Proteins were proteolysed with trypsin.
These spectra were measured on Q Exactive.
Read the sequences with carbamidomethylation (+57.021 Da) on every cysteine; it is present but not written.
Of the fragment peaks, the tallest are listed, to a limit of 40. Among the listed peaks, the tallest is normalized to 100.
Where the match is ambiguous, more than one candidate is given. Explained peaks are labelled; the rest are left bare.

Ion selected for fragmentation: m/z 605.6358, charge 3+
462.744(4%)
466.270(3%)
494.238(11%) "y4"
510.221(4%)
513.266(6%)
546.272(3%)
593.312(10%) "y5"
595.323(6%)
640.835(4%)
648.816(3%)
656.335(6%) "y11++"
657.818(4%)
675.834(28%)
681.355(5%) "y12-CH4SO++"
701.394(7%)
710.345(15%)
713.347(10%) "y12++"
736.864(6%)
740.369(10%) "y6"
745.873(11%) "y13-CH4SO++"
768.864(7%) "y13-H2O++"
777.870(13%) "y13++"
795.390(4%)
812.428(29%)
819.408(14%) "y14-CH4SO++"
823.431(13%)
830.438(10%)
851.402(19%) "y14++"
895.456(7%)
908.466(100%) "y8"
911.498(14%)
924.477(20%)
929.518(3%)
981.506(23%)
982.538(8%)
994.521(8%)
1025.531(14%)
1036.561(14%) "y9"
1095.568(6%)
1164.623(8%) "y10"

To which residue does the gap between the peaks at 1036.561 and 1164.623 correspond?
The gap is 128.062, which matches glutamine (Q), residue mass 128.059.

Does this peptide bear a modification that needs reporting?
Yes, the peptide bears oxidation on M5.

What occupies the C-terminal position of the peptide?
R = arginine.

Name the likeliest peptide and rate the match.
- IFENM[Oxidation]QKPAFVFDGR [confident, 99%]

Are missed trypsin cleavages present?
No missed cleavages.

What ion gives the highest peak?
Assignment for m/z 908.466: y8, i.e. the last 8 residues (PAFVFDGR), charge 1+.